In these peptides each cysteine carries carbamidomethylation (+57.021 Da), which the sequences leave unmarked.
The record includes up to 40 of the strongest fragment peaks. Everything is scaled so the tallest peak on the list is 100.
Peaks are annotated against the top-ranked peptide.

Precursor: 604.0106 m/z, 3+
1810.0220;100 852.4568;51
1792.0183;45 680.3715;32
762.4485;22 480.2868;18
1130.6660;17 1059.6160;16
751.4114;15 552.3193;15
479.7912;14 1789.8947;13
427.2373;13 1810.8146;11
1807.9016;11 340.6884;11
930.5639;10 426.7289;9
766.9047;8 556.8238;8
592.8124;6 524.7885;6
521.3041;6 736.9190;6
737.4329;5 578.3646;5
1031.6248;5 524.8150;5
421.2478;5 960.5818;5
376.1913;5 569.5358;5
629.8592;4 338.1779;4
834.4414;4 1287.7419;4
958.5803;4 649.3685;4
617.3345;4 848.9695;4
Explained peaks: 338.1779 -> y2 +YR, 552.3193 -> y3 +K[+86.0368], 680.3715 -> y4 +Q, 340.6884 -> y4^2, 751.4114 -> y5 +A, 852.4568 -> y6 +T, 426.7289 -> y6^2, 524.7885 -> y8^2 +PV, 848.9695 -> y14^2, 578.3646 -> b5, 762.4485 -> b7 +PS, 958.5803 -> b9 +PV, 479.7912 -> b9^2, 1059.6160 -> b10 +T, 1130.6660 -> b11 +A, 629.8592 -> b12^2 +Q, 736.9190 -> b13^2 +K[+86.0368], 834.4414 -> y6-H2O, 421.2478 -> b8-H2O^2, 521.3041 -> b10-H2O^2, 556.8238 -> b11-H2O^2, 1031.6248 -> a10, 1810.0220 -> prec
First choice: ITIHLPSPVTAQK[+86.0368]YR
Probability correct: 90%
PTMs: hydroxyisobutyrylation on K13; Precursor mass error: -2.7 ppm; Matched intensity: 68%; Bonds covered: 8 of 14; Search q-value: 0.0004; Species: Mus musculus; Cleavage: one end was not made by the enzyme

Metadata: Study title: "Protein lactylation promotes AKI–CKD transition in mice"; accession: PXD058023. The sample is from Mus musculus. The study asks whether protein lactylation drives the transition from acute kidney injury to chronic kidney disease in mice. Severe and moderate ischemic AKI models (35 or 25 min bilateral renal ischemia) were compared, and the lactylome of kidney tissue was profiled over time after injury. Sample conditions: material: kidney. Digested with trypsin. The instrument was timsTOF Pro. Fragments with a clear isotope pattern were recalculated as singly charged ions.